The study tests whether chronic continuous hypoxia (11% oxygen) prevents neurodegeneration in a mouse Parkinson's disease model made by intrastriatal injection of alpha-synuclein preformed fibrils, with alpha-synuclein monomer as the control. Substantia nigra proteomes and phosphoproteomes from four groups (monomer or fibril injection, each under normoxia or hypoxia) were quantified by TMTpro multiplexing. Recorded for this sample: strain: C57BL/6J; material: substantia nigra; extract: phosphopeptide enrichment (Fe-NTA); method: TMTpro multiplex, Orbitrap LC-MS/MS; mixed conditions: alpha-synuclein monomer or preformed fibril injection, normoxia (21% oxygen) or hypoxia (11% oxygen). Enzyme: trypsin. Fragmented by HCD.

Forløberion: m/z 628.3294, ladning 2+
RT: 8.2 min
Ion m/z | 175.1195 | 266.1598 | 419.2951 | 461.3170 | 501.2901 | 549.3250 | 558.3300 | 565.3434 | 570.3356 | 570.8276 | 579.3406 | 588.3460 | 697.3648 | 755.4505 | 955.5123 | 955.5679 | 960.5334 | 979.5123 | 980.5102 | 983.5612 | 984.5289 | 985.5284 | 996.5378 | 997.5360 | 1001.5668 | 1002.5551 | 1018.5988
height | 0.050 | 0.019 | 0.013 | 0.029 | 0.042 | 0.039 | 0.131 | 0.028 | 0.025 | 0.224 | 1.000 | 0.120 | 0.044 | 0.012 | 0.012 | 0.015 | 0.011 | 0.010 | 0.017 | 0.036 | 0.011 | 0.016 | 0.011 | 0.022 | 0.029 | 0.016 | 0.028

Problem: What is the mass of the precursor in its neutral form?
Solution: Evaluating 2 × (m/z − 1.00728) gives 1254.644 Da.

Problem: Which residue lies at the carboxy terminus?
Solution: Arginine, symbol R.

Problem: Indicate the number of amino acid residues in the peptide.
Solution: 7 residues in total.

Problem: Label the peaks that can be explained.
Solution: 579.3406 -> prec-H3PO4^2, 175.1195 -> y1, 697.3648 -> y6-H3PO4, 983.5612 -> b6-H3PO4, 461.3170 -> b1, 755.4505 -> b4-H3PO4

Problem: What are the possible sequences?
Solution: [TMTpro]-RPQS[Phospho]VER (prob. 0.99)

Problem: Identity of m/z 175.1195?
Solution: Assignment for m/z 175.1195: y1, i.e. the last residue (R), charge 1+.